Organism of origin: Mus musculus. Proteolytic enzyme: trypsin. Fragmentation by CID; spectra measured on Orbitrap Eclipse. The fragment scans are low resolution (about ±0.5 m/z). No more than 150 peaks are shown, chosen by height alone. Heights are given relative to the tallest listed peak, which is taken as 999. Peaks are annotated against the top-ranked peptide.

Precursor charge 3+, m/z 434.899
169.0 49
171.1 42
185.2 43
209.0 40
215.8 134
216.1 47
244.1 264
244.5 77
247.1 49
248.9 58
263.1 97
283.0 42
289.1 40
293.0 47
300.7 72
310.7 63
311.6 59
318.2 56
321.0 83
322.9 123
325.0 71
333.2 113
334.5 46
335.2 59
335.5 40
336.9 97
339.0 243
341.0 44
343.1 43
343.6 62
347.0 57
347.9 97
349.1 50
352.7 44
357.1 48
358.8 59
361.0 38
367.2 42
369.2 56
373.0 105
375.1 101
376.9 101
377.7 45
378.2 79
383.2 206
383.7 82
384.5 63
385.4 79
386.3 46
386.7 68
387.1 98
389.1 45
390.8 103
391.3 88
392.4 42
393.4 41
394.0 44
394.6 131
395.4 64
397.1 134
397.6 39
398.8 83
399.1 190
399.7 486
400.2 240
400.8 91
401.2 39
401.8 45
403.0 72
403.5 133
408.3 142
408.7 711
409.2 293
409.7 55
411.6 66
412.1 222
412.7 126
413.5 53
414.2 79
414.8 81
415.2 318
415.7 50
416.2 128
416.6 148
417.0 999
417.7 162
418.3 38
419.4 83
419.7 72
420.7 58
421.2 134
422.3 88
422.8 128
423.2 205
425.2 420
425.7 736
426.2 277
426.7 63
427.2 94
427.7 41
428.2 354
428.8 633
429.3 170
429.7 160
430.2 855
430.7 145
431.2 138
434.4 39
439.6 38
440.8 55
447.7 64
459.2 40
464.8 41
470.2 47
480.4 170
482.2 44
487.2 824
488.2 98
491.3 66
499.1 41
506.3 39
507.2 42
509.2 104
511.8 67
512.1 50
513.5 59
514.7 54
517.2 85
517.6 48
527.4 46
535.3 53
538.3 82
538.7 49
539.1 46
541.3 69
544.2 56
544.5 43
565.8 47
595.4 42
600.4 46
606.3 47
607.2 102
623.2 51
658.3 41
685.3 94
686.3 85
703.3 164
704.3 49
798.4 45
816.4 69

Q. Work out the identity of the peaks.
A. y3 at 333.2, y4 at 430.2, y5 at 487.2, y6 at 600.4, b2 at 216.1, b7 at 703.3, b8 at 816.4, b8(2+) at 408.7, b8-H2O(2+) at 399.7, b9-H2O(2+) at 428.2, y5 isotope at 488.2, b7 isotope at 704.3

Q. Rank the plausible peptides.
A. NTGIICTIGPASR
Chance of being right: 95%

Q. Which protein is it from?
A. Pyruvate kinase PKM (Pkm, P52480), residues 44 to 56.

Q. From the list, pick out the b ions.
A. b2, b7 and b8.